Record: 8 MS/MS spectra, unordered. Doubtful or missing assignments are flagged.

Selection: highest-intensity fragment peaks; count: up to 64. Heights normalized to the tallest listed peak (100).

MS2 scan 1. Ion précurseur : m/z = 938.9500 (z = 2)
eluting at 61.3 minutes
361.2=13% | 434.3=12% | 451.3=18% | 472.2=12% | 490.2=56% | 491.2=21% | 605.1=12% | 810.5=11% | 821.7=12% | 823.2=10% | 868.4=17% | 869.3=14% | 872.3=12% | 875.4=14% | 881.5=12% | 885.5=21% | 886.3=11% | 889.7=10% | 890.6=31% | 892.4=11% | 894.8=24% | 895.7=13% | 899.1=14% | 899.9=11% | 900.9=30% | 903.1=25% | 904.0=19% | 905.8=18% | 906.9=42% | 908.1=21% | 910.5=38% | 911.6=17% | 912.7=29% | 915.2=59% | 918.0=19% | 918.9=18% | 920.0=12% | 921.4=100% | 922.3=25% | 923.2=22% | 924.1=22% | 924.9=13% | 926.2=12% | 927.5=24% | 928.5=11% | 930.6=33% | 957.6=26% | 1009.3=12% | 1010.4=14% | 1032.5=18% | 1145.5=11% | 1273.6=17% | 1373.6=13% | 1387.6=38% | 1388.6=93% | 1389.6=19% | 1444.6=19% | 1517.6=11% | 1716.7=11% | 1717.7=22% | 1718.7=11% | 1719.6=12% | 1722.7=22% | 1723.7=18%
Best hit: not identified

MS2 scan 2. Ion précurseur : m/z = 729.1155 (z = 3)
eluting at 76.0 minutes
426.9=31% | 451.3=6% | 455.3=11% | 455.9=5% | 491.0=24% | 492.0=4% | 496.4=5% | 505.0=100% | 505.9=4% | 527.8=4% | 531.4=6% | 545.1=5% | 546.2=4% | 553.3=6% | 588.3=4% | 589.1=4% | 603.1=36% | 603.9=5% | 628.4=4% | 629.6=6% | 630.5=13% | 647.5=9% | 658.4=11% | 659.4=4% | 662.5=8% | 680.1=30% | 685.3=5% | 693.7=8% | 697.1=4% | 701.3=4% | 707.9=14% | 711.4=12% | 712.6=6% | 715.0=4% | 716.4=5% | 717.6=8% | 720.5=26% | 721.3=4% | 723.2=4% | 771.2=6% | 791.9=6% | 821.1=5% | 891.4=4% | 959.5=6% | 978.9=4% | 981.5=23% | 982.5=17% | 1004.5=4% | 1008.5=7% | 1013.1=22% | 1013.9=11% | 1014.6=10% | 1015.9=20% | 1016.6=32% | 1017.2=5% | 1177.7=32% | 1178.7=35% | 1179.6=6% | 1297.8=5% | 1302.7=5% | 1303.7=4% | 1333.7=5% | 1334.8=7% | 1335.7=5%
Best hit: (tmtpro)-K(tmtpro)DGVPVPLIIAAGGGGR [very high, 99%]
Precursor mass error: +0.3 ppm | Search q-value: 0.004 | Cleavage: one end was not made by the enzyme
Fragment matches: 426.9 = b(2)^2+ | 455.3 = b(3)^2+ | 491.0 = y(11)^2+ | 505.0 = b(4)^2+ | 603.1 = b(6)^2+ | 658.4 = y(8) | 659.4 = y(8) isotope | 707.9 = b(8)^2+ | 821.1 = b(10)^2+ | 981.5 = y(11) | 982.5 = y(11) isotope | 1008.5 = b(4) | 1177.7 = y(13) | 1333.7 = y(15)

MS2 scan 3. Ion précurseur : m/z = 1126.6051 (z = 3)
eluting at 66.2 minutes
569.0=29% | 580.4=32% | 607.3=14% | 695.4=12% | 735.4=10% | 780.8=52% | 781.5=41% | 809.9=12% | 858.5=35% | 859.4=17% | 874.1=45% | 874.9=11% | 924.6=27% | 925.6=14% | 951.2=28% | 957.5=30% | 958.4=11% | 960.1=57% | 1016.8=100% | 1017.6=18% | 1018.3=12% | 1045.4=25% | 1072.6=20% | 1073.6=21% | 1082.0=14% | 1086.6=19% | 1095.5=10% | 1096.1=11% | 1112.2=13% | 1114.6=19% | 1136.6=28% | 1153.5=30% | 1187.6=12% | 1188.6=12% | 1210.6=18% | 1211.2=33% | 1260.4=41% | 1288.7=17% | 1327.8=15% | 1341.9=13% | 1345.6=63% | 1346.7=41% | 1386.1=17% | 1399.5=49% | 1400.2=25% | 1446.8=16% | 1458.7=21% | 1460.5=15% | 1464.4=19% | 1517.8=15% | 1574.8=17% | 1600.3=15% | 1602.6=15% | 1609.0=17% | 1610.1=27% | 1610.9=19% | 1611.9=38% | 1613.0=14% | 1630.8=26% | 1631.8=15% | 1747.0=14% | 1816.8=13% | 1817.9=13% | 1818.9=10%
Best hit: (tmtpro)-SSQPK(tmtpro)PVIDADTALGTDDVYDEK(tmtpro) selected as M+1 [very high, 99%]
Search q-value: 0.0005
Fragment matches: 569.0 = b(5)^2+ | 580.4 = y(2) | 607.3 = b(3) | 695.4 = y(3) | 780.8 = b(9)^2+ | 858.5 = y(4) | 859.4 = y(4) isotope | 874.1 = b(11)^2+ | 924.6 = b(12)^2+ | 951.2 = b(13)-H2O^2+ | 957.5 = y(5) | 958.4 = y(5) isotope | 960.1 = b(13)^2+ | 1016.8 = b(14)^2+ | 1045.4 = b(15)^2+ | 1072.6 = y(6) | 1086.6 = b(16)-H2O^2+ | 1095.5 = b(16)^2+ | 1112.2 = y(18)-H2O^2+ | 1136.6 = b(5) | 1153.5 = b(17)^2+ | 1187.6 = y(7) | 1210.6 = b(18)^2+ | 1260.4 = b(19)^2+ | 1288.7 = y(8) | 1341.9 = b(20)^2+ | 1345.6 = y(9) | 1346.7 = y(9) isotope | 1386.1 = y(20)^2+ | 1399.5 = b(21)^2+ | 1458.7 = y(10) | 1630.8 = y(12) | 1631.8 = y(12) isotope | 1747.0 = b(11) | 1816.8 = y(14) | 1817.9 = y(14) isotope

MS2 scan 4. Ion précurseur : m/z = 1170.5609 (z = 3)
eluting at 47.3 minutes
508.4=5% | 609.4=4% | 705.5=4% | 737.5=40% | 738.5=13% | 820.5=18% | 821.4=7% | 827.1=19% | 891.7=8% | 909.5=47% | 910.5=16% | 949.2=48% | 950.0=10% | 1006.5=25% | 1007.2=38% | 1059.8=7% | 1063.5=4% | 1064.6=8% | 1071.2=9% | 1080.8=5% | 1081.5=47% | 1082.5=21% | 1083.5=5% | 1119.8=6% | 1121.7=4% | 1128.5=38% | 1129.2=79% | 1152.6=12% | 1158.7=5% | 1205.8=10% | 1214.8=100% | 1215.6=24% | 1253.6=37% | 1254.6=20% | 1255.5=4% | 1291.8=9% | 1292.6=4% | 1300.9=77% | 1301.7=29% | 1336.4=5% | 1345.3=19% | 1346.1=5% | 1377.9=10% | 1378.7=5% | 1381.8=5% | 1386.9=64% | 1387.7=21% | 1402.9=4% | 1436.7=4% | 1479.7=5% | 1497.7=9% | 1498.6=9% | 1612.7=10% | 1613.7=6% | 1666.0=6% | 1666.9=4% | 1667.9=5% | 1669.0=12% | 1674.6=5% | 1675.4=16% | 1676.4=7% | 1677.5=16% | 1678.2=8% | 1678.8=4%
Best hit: (tmtpro)-SALEDK(tmtpro)ERDEDDEDGDGDGDGATGK(tmtpro) selected as M+1 [very high, 99%]
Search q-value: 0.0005
Fragment matches: 508.4 = y(2) | 609.4 = y(3) | 705.5 = b(4) | 737.5 = y(5) | 738.5 = y(5) isotope | 820.5 = b(5) | 821.4 = b(5) isotope | 827.1 = b(9)^2+ | 909.5 = y(7) | 910.5 = y(7) isotope | 949.2 = b(11)^2+ | 1006.5 = b(12)^2+ or y(8)-H2O | 1063.5 = y(9)-H2O | 1071.2 = b(13)^2+ | 1081.5 = y(9) | 1082.5 = y(9) isotope | 1128.5 = b(14)^2+ | 1129.2 = y(19)^2+ | 1205.8 = b(16)-H2O^2+ | 1214.8 = b(16)^2+ | 1253.6 = y(11) | 1254.6 = y(11) isotope | 1291.8 = b(18)-H2O^2+ | 1300.9 = b(18)^2+ | 1345.3 = y(20)^2+ | 1377.9 = b(20)-H2O^2+ | 1381.8 = b(7) | 1386.9 = b(20)^2+ | 1402.9 = y(21)^2+ | 1479.7 = y(13)-H2O | 1497.7 = y(13) | 1498.6 = y(13) isotope | 1612.7 = y(14) | 1613.7 = y(14) isotope

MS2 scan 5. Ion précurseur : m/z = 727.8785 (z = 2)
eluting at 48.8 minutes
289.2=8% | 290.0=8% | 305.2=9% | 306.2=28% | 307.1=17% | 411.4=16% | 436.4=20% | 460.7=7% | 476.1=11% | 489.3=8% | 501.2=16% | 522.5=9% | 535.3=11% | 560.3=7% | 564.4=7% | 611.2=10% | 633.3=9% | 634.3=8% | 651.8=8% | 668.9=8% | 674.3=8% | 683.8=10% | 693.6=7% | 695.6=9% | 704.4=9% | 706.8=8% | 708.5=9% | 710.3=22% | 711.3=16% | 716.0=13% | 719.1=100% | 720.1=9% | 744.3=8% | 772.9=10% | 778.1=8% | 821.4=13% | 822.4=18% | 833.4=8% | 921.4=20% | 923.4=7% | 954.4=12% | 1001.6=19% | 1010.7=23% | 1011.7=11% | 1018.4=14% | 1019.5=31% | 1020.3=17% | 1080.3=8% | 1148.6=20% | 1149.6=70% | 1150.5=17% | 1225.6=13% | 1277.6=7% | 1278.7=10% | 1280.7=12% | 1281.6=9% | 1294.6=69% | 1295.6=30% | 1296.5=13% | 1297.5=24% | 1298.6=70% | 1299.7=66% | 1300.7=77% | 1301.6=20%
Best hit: (tmtpro)-MQQEVVEMR selected as M+1 [high, 85%] / (tmtpro)-MQQ(deam)EVVEMR [very low, 10%]
Deamidation and a 13C precursor both add about 1 Da.
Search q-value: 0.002
Fragment matches (top candidate): 289.2 = y(2)-NH3 | 306.2 = y(2) | 436.4 = b(1) | 564.4 = b(2) | 633.3 = y(5) | 674.3 = b(3)-H2O | 821.4 = b(4) | 1001.6 = b(6)-H2O or y(8)-NH3 | 1018.4 = y(8) | 1019.5 = b(6) | 1020.3 = b(6) isotope | 1148.6 = b(7)

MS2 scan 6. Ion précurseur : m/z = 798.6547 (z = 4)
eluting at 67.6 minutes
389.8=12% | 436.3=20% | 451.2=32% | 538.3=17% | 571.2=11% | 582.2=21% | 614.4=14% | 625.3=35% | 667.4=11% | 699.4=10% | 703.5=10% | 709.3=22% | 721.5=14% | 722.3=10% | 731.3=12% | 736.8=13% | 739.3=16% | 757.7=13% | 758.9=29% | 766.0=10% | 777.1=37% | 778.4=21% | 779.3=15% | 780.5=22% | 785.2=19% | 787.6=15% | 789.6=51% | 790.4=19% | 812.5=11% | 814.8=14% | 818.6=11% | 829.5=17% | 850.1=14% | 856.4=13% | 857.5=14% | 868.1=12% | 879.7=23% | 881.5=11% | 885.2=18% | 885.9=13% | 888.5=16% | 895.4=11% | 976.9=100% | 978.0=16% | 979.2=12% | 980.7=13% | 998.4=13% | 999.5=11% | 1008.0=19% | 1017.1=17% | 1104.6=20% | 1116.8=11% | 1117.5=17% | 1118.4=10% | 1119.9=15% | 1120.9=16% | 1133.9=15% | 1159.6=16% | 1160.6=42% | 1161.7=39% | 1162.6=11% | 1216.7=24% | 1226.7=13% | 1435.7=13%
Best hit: (tmtpro)-C(mmts)QPVFSFGNSEQTK(tmtpro)DENSSK(tmtpro) selected as M+1 [very high, 98%]
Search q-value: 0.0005
Fragment matches: 451.2 = y(1) | 538.3 = y(2) | 582.2 = b(2) | 625.3 = y(3) | 709.3 = b(10)^2+ | 739.3 = y(4) | 758.9 = y(8)^2+ | 778.4 = b(4) | 888.5 = b(13)^2+ | 1104.6 = b(14)^2+ | 1133.9 = y(15)^2+ | 1159.6 = b(7) | 1226.7 = b(16)^2+

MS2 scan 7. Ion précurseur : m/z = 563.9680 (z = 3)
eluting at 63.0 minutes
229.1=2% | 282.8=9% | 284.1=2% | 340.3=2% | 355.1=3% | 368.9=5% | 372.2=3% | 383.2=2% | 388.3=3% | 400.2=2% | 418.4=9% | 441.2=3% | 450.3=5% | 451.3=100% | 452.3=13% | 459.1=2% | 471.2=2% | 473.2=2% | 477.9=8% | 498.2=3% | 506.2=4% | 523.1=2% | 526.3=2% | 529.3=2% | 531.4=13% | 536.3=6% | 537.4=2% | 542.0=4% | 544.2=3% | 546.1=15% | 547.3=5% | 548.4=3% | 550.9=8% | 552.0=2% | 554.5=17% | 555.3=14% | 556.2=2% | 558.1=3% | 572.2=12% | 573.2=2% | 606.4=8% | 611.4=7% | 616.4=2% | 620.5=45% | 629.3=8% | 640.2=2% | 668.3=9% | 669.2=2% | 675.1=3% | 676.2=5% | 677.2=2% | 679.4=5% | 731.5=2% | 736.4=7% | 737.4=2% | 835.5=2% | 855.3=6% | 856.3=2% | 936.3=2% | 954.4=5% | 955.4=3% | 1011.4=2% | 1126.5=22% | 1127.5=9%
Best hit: EVDDLGPEVGDIK(tmtpro) [very high, 99%]
Precursor mass error: +1.7 ppm | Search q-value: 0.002
Fragment matches: 229.1 = b(2) | 282.8 = y(2)^2+ | 418.4 = y(5)^2+ | 441.2 = b(4)-H2O | 451.3 = y(1) | 452.3 = y(1) isotope | 459.1 = b(4) | 477.9 = b(9)^2+ | 506.2 = b(10)^2+ | 531.4 = y(7)^2+ | 544.2 = a(5) | 572.2 = b(5) | 573.2 = b(5) isotope | 616.4 = y(9)^2+ | 620.5 = b(12)^2+ | 629.3 = b(6) | 679.4 = y(3) | 736.4 = y(4) | 737.4 = y(4) isotope | 835.5 = y(5) | 855.3 = b(8) | 856.3 = b(8) isotope | 954.4 = b(9) | 955.4 = b(9) isotope | 1011.4 = b(10) | 1126.5 = b(11) | 1127.5 = b(11) isotope

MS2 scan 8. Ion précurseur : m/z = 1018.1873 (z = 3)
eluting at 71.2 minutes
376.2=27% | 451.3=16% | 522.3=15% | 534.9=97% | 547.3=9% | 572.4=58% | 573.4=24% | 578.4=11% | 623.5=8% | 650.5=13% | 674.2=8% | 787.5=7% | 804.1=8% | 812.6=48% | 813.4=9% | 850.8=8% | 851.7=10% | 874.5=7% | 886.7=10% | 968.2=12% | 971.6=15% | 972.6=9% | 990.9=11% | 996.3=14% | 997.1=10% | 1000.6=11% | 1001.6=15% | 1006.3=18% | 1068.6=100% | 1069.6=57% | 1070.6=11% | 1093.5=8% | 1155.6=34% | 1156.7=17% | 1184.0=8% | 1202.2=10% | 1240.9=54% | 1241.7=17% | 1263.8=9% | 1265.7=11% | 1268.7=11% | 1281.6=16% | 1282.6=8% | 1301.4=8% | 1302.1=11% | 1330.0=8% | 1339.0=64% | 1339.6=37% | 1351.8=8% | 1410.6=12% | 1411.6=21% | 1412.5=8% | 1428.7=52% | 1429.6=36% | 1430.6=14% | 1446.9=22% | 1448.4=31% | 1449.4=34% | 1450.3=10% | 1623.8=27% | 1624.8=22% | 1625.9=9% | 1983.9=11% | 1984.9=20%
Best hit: (tmtpro)-APVPSTC(mmts)SSTFPEELSPPSHQAK(tmtpro) selected as M+1 [very high, 99%]
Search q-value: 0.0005
Fragment matches: 376.2 = b(1) | 451.3 = y(1) | 522.3 = y(2) | 534.9 = y(7)^2+ | 547.3 = b(8)^2+ | 572.4 = b(3) | 573.4 = b(3) isotope | 578.4 = y(8)^2+ | 650.5 = y(3) | 787.5 = y(4) | 812.6 = y(12)^2+ | 874.5 = y(5) | 971.6 = y(6) | 972.6 = y(6) isotope | 1006.3 = b(7) | 1068.6 = y(7) | 1069.6 = y(7) isotope | 1093.5 = b(8) | 1155.6 = y(8) | 1156.7 = y(8) isotope | 1240.9 = y(20)^2+ | 1265.7 = b(21)^2+ | 1268.7 = y(9) | 1281.6 = b(10) | 1282.6 = b(10) isotope | 1301.4 = b(22)^2+ | 1339.0 = y(22)^2+ | 1410.6 = b(11)-H2O | 1428.7 = b(11) | 1429.6 = b(11) isotope | 1623.8 = y(12) | 1624.8 = y(12) isotope | 1983.9 = b(16)

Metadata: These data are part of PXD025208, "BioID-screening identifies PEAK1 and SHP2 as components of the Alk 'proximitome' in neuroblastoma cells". Species: Homo sapiens. The sample: strain: neuroblastoma cell line expressing inducible ALK-BirA*; material: cells; extract: streptavidin pull-down of biotinylated proteins. Protease used: trypsin. The instrument in this experiment was Orbitrap Fusion Lumos; ions were fragmented by CID. Fragments were measured at unit resolution, so match them within 0.5 m/z.